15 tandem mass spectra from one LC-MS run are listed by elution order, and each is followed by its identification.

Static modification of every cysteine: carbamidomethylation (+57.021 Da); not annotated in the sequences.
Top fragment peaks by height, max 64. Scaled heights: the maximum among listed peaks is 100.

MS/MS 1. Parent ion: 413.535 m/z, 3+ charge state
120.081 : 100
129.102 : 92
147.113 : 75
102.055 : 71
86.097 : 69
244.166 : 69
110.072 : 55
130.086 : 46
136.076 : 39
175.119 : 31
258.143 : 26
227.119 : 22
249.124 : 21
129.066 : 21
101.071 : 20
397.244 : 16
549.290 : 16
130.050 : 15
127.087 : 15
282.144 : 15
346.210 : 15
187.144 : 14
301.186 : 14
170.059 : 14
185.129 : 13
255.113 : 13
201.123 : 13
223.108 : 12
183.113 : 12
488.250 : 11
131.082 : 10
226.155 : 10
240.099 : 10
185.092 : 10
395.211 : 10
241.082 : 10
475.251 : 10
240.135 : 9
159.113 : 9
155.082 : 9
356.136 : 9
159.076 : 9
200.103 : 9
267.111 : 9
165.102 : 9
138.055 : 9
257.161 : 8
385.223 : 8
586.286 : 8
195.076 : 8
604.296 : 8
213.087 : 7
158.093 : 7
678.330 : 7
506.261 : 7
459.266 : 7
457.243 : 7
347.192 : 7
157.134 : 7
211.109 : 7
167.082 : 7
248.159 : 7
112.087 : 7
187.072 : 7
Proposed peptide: KFETEEEAQK
Assignment confidence: 0.99
Mods: none
Elemental formula: C53H83N13O21
Backbone bonds with an ion: 5 of 9
Ions assigned:
120.081,Imm-F
129.102,y1-H2O
147.113,y1
102.055,Imm-E
130.086,y1-NH3
258.143,y2-NH3
101.071,Imm-Q
346.210,y3
488.250,b4-H2O
475.251,y4
257.161,y2-H2O
586.286,y5-H2O
604.296,y5
506.261,b4
457.243,y4-H2O

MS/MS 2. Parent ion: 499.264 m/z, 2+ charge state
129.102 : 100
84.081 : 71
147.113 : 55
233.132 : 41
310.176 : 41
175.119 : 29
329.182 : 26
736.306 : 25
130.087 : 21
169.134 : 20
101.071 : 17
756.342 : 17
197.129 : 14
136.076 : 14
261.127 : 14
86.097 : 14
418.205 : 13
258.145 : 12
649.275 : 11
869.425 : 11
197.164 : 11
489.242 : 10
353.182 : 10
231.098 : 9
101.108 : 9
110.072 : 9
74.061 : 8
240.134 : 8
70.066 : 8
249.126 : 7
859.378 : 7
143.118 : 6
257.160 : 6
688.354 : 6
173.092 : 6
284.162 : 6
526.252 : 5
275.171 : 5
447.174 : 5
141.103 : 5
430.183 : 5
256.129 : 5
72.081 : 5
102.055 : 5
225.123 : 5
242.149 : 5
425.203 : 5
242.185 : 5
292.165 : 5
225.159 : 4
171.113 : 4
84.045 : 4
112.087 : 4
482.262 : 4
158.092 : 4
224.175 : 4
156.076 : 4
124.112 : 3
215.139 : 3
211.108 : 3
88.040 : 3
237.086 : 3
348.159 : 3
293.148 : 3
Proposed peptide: KLTETDYK
Assignment confidence: 0.99
Mods: none
Elemental formula: C44H72N10O16
Backbone bonds with an ion: 6 of 7
Ions assigned:
129.102,y1-H2O
84.081,Imm-K-NH3
147.113,y1
310.176,y2
130.087,y1-NH3
756.342,y6
136.076,Imm-Y
86.097,Imm-L/I
869.425,y7
101.108,a1
74.061,Imm-T
688.354,b6
526.252,y4
447.174,internal-TETD
102.055,Imm-E
425.203,y3
242.185,b2
292.165,y2-H2O
225.159,b2-NH3
84.045,Imm-E-H2O
224.175,b2-H2O
88.040,Imm-D
293.148,y2-NH3

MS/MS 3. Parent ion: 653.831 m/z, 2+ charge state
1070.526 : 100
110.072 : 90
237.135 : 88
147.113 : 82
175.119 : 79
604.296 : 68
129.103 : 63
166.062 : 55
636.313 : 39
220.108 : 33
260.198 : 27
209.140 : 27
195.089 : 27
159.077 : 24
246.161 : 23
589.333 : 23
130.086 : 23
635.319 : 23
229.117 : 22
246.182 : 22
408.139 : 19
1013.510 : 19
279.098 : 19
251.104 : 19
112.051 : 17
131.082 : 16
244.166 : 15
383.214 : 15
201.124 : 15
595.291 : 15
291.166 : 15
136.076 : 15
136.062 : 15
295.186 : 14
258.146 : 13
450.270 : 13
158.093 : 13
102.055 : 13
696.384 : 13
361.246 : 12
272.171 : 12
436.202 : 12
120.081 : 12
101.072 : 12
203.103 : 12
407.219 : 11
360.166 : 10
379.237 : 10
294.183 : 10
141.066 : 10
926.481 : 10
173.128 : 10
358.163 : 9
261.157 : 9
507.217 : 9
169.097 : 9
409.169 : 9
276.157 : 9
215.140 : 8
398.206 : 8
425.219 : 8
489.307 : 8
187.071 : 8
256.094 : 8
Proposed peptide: VHGSTEALEAHR
Assignment confidence: 0.99
Mods: none
Elemental formula: C54H87N19O19
Backbone bonds with an ion: 8 of 11
Ions assigned:
1070.526,y10
110.072,Imm-H
237.135,b2
175.119,y1
604.296,y11++
209.140,a2
1013.510,y9
383.214,y3
595.291,y11-H2O++
158.093,y1-NH3
102.055,Imm-E
696.384,y6
926.481,y8
398.206,b8++

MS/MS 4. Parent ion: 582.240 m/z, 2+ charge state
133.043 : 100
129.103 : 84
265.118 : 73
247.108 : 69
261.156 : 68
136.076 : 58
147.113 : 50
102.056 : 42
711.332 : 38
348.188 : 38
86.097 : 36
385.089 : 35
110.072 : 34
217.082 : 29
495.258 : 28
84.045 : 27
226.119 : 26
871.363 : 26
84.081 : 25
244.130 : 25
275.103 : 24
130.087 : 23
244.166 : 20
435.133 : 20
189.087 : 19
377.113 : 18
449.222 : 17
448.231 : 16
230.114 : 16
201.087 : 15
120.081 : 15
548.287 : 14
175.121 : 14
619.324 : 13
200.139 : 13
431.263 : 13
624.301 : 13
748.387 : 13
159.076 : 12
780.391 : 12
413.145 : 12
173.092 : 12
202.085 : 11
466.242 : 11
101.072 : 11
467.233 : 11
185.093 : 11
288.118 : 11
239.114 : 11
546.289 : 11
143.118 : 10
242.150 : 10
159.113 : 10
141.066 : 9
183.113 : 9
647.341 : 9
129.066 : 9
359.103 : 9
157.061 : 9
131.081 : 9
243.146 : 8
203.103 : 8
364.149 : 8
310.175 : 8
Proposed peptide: EYCSEFSNK
Assignment confidence: 0.99
Mods: only the fixed ones
Elemental formula: C49H70N12O19S
Backbone bonds with an ion: 7 of 8
Ions assigned:
133.043,Imm-C(cam)
129.103,y1-H2O
265.118,a2
261.156,y2
136.076,Imm-Y
147.113,y1
102.056,a1
711.332,y6
348.188,y3
495.258,y4
84.045,Imm-E-H2O
871.363,y7
84.081,Imm-K-NH3
244.130,y2-NH3
275.103,b2-H2O
130.087,y1-NH3
435.133,b3-H2O
377.113,internal-CSE
120.081,Imm-F
624.301,y5
359.103,internal-CSE-H2O
243.146,y2-H2O
364.149,internal-SEF

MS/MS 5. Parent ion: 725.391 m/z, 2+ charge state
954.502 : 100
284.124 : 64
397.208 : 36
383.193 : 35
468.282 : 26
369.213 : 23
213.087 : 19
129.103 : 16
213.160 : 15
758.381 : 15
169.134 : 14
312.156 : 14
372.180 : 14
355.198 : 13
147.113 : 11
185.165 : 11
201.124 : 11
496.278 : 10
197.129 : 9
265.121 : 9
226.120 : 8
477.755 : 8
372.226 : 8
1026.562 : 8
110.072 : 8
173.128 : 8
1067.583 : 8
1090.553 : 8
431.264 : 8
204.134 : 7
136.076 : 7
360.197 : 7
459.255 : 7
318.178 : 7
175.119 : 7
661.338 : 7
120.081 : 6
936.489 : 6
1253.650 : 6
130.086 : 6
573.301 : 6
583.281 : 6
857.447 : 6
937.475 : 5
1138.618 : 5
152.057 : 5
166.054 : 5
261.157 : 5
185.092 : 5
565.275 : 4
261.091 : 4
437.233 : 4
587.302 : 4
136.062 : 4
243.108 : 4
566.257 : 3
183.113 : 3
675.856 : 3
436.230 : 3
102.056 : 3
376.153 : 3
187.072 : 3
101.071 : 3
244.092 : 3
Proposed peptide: VPDALPVGQNSPQK
Assignment confidence: 0.99
Mods: none
Elemental formula: C63H104N18O21
Backbone bonds with an ion: 11 of 13
Ions assigned:
954.502,y9
284.124,internal-PDA
397.208,internal-PDAL
383.193,b4
468.282,a5
213.087,internal-PD
129.103,y1-H2O
758.381,y7
169.134,a2
312.156,b3
355.198,y3-NH3
147.113,y1
496.278,b5
197.129,b2
226.120,internal-PQ
477.755,y9++
372.226,y3
1067.583,y10
459.255,y4
936.489,y9-H2O
1253.650,y12
130.086,y1-NH3
573.301,y5
583.281,internal-PVGQNS
857.447,y8
937.475,y9-NH3
1138.618,y11
185.092,internal-SP
243.108,internal-QN
675.856,y13++
187.072,internal-DA
101.071,Imm-Q

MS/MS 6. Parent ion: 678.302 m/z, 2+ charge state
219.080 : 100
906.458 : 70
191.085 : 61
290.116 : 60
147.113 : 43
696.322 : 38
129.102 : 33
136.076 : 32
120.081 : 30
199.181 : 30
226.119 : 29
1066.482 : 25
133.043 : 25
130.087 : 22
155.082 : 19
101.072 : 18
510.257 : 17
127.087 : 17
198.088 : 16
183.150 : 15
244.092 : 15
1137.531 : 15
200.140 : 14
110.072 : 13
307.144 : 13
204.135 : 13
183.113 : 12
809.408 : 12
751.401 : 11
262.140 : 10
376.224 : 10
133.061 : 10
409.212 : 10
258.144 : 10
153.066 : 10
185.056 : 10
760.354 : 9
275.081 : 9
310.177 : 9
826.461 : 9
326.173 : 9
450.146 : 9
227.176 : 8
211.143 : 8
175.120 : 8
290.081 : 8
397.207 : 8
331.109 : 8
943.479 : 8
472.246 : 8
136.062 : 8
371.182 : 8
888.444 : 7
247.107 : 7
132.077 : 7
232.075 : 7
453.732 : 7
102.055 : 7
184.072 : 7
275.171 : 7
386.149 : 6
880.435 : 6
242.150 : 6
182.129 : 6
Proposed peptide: M[Oxidation]AACPIGETFDK
Assignment confidence: 0.99
Mods: oxidation on M1
Elemental formula: C57H90N14O20S2
Backbone bonds with an ion: 9 of 11
Ions assigned:
219.080,b2
906.458,y8
191.085,a2
290.116,b3
147.113,y1
696.322,y6
129.102,y1-H2O
120.081,Imm-F
226.119,b3-CH4SO
1066.482,y9
133.043,Imm-C(cam)
130.087,y1-NH3
155.082,b2-CH4SO
510.257,y4
183.150,internal-PI-CO
1137.531,y10
809.408,y7
262.140,y2
409.212,y3
450.146,b4
211.143,internal-PI
397.207,internal-PIGE
888.444,y8-H2O
232.075,internal-AC
453.732,y8++
102.055,Imm-E
386.149,b4-CH4SO

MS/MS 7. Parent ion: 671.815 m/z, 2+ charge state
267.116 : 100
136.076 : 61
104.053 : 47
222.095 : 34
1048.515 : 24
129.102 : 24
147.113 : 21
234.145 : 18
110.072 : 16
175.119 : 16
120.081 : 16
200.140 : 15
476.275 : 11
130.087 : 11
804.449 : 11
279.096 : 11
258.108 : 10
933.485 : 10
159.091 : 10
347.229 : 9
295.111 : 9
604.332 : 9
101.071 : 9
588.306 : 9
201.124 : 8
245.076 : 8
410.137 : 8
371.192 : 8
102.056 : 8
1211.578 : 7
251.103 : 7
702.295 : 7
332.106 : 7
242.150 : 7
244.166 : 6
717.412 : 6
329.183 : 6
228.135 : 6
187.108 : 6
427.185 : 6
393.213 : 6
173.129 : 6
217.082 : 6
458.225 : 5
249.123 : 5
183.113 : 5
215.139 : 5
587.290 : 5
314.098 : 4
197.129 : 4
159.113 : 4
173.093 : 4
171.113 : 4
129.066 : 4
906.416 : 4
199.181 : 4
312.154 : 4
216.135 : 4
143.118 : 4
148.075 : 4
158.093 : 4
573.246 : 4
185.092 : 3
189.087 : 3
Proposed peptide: MYDESLQEISK
Assignment confidence: 0.99
Mods: none
Elemental formula: C57H91N13O22S
Backbone bonds with an ion: 10 of 10
Ions assigned:
267.116,a2
136.076,Imm-Y
104.053,Imm-M
1048.515,y9
129.102,y1-H2O
147.113,y1
234.145,y2
476.275,y4
130.087,y1-NH3
804.449,y7
279.096,internal-YD
258.108,internal-QE
933.485,y8
347.229,y3
295.111,b2
604.332,y5
101.071,Imm-Q
201.124,internal-SL
245.076,internal-DE
410.137,b3
371.192,internal-LQE
102.056,Imm-E
1211.578,y10
251.103,internal-YD-CO
332.106,internal-DES
242.150,internal-LQ
717.412,y6
329.183,internal-SLQ
173.129,internal-SL-CO
217.082,internal-ES
458.225,internal-ESLQ
183.113,internal-SL-H2O
314.098,internal-DES-H2O
216.135,y2-H2O
189.087,internal-ES-CO

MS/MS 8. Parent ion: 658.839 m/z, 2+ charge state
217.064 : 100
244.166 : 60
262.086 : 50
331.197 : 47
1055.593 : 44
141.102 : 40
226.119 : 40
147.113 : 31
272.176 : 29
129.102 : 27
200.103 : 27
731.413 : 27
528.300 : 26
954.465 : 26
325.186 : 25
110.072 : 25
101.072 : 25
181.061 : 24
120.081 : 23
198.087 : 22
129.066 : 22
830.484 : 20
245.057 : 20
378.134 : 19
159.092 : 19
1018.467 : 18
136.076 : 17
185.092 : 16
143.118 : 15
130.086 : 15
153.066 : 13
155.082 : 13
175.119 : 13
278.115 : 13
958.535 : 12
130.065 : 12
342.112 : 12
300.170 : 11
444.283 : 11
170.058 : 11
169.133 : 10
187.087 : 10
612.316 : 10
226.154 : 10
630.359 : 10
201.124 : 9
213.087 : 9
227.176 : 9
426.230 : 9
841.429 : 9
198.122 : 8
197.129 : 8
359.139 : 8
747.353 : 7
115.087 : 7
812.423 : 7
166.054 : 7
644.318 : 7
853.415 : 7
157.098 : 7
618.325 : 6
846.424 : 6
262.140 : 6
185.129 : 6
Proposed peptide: M[Oxidation]NPQVTWISPK
Assignment confidence: 0.99
Mods: oxidation on M1
Elemental formula: C59H93N15O17S
Backbone bonds with an ion: 9 of 10
Ions assigned:
244.166,y2
262.086,b2
331.197,y3
1055.593,y9
147.113,y1
129.102,y1-H2O
731.413,y6
528.300,y9++
325.186,internal-PQV
101.072,Imm-Q
198.087,b2-CH4SO
830.484,y7
245.057,b2-NH3
159.092,Imm-W
130.086,y1-NH3
958.535,y8
342.112,b3-NH3
444.283,y4
612.316,internal-PQVTW
226.154,y2-H2O
630.359,y5
359.139,b3

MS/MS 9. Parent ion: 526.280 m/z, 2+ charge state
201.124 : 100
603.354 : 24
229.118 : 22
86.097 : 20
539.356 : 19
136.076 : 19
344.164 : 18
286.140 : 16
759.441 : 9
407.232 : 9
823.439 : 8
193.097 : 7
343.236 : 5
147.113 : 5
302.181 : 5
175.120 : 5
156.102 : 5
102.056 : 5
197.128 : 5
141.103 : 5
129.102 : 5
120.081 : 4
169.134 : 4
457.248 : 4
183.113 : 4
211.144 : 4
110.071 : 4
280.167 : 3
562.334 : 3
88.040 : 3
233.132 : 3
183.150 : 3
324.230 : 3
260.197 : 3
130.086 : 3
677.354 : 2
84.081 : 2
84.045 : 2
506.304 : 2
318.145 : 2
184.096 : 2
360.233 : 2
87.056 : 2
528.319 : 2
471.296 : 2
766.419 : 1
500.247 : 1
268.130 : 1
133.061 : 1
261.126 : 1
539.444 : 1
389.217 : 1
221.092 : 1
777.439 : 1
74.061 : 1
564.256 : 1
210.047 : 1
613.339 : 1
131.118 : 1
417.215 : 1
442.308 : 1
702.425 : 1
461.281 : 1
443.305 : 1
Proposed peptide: DIGYPVM[Oxidation]IK
Assignment confidence: 0.99
Mods: oxidation on M7
Elemental formula: C48H78N10O14S
Backbone bonds with an ion: 7 of 8
Ions assigned:
201.124,a2
603.354,y5
229.118,b2
86.097,Imm-L/I
539.356,y5-CH4SO
136.076,Imm-Y
344.164,internal-PVM[Oxidation]
286.140,b3
759.441,y7-CH4SO
407.232,y3
823.439,y7
193.097,internal-GY-CO
343.236,y3-CH4SO
147.113,y1
302.181,y5++
197.128,internal-PV
129.102,y1-H2O
169.134,internal-PV-CO
457.248,internal-PVM[Oxidation]I
88.040,a1
260.197,y2
130.086,y1-NH3
84.081,Imm-K-NH3
506.304,y4
318.145,internal-GYP
766.419,y6
268.130,b3-H2O
261.126,internal-YP
221.092,internal-GY
417.215,internal-GYPV

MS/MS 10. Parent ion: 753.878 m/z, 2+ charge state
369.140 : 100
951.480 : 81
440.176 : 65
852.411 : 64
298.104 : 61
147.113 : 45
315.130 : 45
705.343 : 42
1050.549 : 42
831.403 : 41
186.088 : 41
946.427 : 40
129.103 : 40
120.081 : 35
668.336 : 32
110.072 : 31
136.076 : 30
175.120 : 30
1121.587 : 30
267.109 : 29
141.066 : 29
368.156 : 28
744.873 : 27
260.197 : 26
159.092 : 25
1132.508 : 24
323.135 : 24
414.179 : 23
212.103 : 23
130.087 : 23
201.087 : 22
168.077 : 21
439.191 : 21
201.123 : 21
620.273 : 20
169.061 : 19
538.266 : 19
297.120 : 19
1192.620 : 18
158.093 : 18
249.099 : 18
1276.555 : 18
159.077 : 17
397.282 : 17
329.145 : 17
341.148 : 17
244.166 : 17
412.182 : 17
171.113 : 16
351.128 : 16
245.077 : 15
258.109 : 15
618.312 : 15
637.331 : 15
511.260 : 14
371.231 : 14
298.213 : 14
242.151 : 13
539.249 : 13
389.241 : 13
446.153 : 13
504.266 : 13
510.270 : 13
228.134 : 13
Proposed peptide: QGEAAVVFSNDELK
Assignment confidence: 0.99
Mods: none
Elemental formula: C65H103N17O24
Backbone bonds with an ion: 12 of 13
Ions assigned:
369.140,b4-NH3
951.480,y8
440.176,b5-NH3
852.411,y7
298.104,b3-NH3
147.113,y1
315.130,b3
705.343,y6
1050.549,y9
186.088,b2
129.103,y1-H2O
120.081,Imm-F
1121.587,y10
368.156,b4-H2O
744.873,p-H2O++
260.197,y2
130.087,y1-NH3
201.087,internal-EA
168.077,b2-H2O
439.191,b5-H2O
169.061,b2-NH3
538.266,b6-H2O
297.120,b3-H2O
1192.620,y11
158.093,a2
329.145,internal-GEAA
171.113,internal-AV
245.077,internal-DE
258.109,internal-GEA
618.312,y5
637.331,b7-H2O
371.231,y3-H2O
242.151,internal-AAV
539.249,b6-NH3
389.241,y3
446.153,internal-SNDE
504.266,y4

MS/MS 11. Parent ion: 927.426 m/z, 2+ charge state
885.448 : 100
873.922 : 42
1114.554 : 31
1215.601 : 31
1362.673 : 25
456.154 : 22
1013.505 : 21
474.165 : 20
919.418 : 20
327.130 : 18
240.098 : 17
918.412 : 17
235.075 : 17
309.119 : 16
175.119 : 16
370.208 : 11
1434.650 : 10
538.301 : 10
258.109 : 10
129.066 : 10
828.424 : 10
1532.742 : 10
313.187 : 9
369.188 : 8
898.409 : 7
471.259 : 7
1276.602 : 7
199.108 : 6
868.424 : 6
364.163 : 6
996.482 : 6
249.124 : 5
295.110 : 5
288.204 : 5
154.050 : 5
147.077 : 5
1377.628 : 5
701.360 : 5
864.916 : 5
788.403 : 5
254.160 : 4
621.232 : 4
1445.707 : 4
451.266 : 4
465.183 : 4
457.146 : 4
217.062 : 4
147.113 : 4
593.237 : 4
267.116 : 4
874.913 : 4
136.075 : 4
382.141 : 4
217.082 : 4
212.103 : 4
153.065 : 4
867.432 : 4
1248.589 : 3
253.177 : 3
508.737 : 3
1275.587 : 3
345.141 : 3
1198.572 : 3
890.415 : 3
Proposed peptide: EQSM[Oxidation]FTTQPSYSYLR
Assignment confidence: 0.99
Mods: oxidation on M4
Elemental formula: C81H120N20O28S
Backbone bonds with an ion: 12 of 14
Ions assigned:
885.448,y7
1114.554,y9
1215.601,y10
1362.673,y11
1013.505,y8
474.165,b4-H2O
327.130,b3-H2O
240.098,b2-H2O
918.412,p-H2O++
235.075,internal-SM[Oxidation]
175.119,y1
538.301,y4
258.109,b2
1532.742,y13-CH4SO
868.424,y7-NH3
996.482,y8-NH3
249.124,internal-FT
295.110,internal-M[Oxidation]F
288.204,y2
701.360,y5
621.232,b5-H2O
1445.707,y12-CH4SO
451.266,y3
267.116,internal-M[Oxidation]F-CO
136.075,Imm-Y
382.141,internal-SM[Oxidation]F
867.432,y7-H2O
345.141,b3
1198.572,y10-NH3

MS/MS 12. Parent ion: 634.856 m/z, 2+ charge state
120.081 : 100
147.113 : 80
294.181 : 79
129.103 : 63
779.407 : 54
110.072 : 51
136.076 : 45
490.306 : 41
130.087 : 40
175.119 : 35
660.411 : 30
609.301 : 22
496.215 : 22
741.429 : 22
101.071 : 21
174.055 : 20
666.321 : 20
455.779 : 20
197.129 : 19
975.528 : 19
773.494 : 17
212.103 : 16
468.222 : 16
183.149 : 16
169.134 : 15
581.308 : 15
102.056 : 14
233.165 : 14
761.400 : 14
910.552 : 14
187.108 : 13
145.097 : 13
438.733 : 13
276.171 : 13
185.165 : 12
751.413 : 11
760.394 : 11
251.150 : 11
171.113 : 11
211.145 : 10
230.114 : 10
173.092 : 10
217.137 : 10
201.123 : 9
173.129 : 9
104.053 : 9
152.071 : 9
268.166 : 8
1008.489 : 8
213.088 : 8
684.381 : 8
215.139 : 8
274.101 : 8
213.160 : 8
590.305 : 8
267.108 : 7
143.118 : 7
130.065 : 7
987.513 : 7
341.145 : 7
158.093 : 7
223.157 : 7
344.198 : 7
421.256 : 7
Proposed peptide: AGTEHLGLPVFK
Assignment confidence: 0.99
Mods: none
Elemental formula: C59H93N15O16
Backbone bonds with an ion: 9 of 11
Ions assigned:
120.081,Imm-F
147.113,y1
294.181,y2
129.103,y1-H2O
779.407,b8
110.072,Imm-H
490.306,y4
130.087,y1-NH3
660.411,y6
609.301,b6
496.215,b5
101.071,a2
666.321,b7
455.779,y8++
197.129,internal-PV
975.528,b10
773.494,y7
212.103,b3-H2O
468.222,a5
183.149,internal-LP-CO
169.134,internal-PV-CO
581.308,a6
102.056,Imm-E
761.400,b8-H2O
910.552,y8
438.733,b9++
276.171,y2-H2O
751.413,a8
251.150,internal-HL
171.113,internal-LG
211.145,internal-LP
230.114,b3
268.166,internal-GLP
267.108,internal-EH
143.118,internal-LG-CO
341.145,b4-H2O
223.157,internal-HL-CO
344.198,internal-PVF
421.256,internal-HLGL

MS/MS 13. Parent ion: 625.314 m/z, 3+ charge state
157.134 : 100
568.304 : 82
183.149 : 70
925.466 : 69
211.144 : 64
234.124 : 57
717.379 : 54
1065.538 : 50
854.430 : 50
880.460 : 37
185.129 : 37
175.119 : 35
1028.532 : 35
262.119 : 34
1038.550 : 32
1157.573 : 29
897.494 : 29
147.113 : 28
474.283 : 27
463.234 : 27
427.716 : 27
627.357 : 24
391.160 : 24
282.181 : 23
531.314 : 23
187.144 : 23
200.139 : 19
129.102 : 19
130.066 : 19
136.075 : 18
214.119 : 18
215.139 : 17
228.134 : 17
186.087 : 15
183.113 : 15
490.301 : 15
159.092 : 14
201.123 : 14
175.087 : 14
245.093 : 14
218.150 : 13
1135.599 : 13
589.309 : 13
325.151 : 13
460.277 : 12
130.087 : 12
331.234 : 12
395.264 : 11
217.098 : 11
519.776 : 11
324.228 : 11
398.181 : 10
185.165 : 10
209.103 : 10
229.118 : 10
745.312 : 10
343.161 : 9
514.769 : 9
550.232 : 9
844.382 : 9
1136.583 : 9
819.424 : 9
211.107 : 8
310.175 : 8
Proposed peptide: NFEVNLEMGNVHTLTR
Assignment confidence: 0.99
Mods: none
Elemental formula: C80H128N24O26S
Backbone bonds with an ion: 8 of 15
Ions assigned:
234.124,a2
175.119,y1
1028.532,y9
262.119,b2
1157.573,y10
897.494,y8
627.357,y5
391.160,b3
490.301,y4
245.093,b2-NH3
325.151,internal-EVN-H2O
343.161,internal-EVN
514.769,y9++

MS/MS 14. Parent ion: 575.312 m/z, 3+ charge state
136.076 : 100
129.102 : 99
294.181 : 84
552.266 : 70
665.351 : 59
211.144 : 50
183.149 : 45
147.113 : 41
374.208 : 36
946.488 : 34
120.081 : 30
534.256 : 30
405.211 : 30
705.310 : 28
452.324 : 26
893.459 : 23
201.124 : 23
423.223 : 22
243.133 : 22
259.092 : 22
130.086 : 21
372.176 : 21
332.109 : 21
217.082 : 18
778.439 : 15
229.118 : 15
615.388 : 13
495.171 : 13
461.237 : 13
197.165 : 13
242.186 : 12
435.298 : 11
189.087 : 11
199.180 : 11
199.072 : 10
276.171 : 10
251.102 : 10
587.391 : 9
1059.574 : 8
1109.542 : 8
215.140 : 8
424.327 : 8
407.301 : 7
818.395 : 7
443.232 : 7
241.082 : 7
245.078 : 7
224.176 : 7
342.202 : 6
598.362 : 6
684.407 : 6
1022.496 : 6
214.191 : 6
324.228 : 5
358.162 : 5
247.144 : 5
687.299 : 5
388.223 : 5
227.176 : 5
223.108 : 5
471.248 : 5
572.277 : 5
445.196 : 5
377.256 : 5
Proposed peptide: KLPIYSEDLIEEFK
Assignment confidence: 0.99
Mods: none
Elemental formula: C81H126N16O25
Backbone bonds with an ion: 11 of 13
Ions assigned:
136.076,Imm-Y
129.102,y1-H2O
294.181,y2
552.266,y4
665.351,y5
211.144,internal-LP
183.149,internal-LP-CO
147.113,y1
374.208,internal-PIY
946.488,b8
120.081,Imm-F
534.256,y4-H2O
405.211,y3-H2O
705.310,internal-PIYSED
452.324,b4
893.459,y7
201.124,internal-DL-CO
423.223,y3
243.133,internal-IE
259.092,internal-EE
130.086,y1-NH3
372.176,internal-IEE
332.109,internal-SED
217.082,internal-SE
778.439,y6
229.118,internal-DL
615.388,b5
495.171,internal-YSED
461.237,internal-PIYS
242.186,b2
435.298,b4-NH3
189.087,internal-SE-CO
199.180,internal-LI-CO
199.072,internal-SE-H2O
276.171,y2-H2O
251.102,internal-YS
587.391,a5
1059.574,b9
1109.542,y9
215.140,internal-IE-CO
424.327,a4
241.082,internal-EE-H2O
245.078,internal-ED
224.176,b2-H2O
342.202,internal-DLI
598.362,b5-NH3
684.407,b6-H2O
1022.496,y8
214.191,a2
324.228,internal-LPI
358.162,internal-EDL
227.176,internal-LI
223.108,internal-YS-CO
471.248,internal-EDLI
445.196,internal-SEDL

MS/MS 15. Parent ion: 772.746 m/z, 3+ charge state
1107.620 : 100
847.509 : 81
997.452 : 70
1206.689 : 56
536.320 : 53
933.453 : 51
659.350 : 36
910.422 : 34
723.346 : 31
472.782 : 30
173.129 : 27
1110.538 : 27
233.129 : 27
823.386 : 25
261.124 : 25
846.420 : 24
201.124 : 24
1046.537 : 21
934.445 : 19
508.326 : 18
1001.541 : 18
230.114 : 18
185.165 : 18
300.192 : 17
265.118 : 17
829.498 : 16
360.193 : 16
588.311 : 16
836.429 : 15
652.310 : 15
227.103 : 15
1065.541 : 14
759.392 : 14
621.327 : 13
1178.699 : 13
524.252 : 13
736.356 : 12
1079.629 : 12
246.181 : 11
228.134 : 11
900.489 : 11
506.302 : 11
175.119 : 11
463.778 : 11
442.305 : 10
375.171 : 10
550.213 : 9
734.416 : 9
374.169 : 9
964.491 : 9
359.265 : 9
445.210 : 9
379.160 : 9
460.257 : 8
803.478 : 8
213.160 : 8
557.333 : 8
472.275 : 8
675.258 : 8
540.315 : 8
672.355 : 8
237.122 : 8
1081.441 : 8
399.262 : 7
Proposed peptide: SLVVHPTLPYVISSSDDM[Oxidation]LVK
Assignment confidence: 0.99
Mods: oxidation on M18
Elemental formula: C104H170N24O33S
Backbone bonds with an ion: 17 of 20
Ions assigned:
1107.620,b10
847.509,b8
997.452,y9
1206.689,b11
536.320,b5
933.453,y9-CH4SO
910.422,y8
472.782,b9++
173.129,a2
1110.538,y10
233.129,internal-PY-CO
823.386,y7
261.124,internal-PY
846.420,y8-CH4SO
201.124,b2
1046.537,y10-CH4SO
508.326,a5
185.165,internal-LV-CO
300.192,b3
829.498,b8-H2O
360.193,internal-PYV
759.392,y7-CH4SO
621.327,y5
1178.699,a11
736.356,y6
1079.629,a10
246.181,y2
506.302,y4
463.778,b9-H2O++
442.305,y4-CH4SO
734.416,b7
359.265,y3
213.160,internal-LV
557.333,y5-CH4SO
672.355,y6-CH4SO
399.262,b4

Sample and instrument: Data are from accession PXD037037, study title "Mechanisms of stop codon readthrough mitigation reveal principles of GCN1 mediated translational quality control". Species in the dataset: Caenorhabditis elegans and Homo sapiens. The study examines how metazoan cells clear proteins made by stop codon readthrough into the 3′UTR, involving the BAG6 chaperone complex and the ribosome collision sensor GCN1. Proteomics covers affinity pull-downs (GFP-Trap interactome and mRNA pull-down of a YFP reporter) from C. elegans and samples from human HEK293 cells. The protease used was trypsin. Data were collected with HCD fragmentation on Q Exactive HF.